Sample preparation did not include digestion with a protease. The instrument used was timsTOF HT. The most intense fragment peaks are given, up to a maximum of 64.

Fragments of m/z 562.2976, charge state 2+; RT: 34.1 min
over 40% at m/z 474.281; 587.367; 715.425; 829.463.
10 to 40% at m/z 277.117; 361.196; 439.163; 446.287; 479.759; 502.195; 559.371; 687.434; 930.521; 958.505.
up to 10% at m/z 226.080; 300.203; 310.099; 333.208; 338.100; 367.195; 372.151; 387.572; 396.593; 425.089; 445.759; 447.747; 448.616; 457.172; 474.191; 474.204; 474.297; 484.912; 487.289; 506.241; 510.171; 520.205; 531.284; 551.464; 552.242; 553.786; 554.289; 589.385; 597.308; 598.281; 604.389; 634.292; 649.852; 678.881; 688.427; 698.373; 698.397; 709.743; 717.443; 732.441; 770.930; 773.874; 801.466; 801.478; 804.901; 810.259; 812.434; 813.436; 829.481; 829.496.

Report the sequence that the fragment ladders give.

The neutral mass is 1122.581 Da for the 2+ precursor at m/z 562.2976.

b series, reading in from the N-terminus, initial value a proton (1.007):
b ion 361.196: +360.189 = residues left unassigned
b ion 474.281: +113.085 = L/I
b ion 587.367: +113.086 = L/I
b ion 715.425: +128.058 = Q
b ion 829.463: +114.038 = N
b ion 958.505: +129.042 = E
Subtracting water and the last b ion from MH+: 147.07 = F

These steps get as far as [gap 360.189]LLQNEF, leaving the gaps open. I and L are not distinguished.

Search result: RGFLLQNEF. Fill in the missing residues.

The gap of 360.189 is RGF, calculated 360.191.
Calculated mass 1122.582 Da; observed 1122.581 Da.

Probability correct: 99%
What each peak is: 361.196 (b(3)) | 474.281 (b(4)) | 587.367 (b(5)) | 715.425 (b(6)) | 829.463 (b(7)) | 958.505 (b(8)) | 479.759 (b(8)(2+)) | 277.117 (y(2)-H2O) | 520.205 (y(4)-NH3) | 698.397 (b(6)-NH3) | 812.434 (b(7)-NH3) | 333.208 (a(3)) | 446.287 (a(4)) | 559.371 (a(5)) | 801.466 (a(7)) | 553.786 (precursor-NH3(2+)) | 372.151 (internal QNE) | 554.289 (precursor-NH3(2+)+i)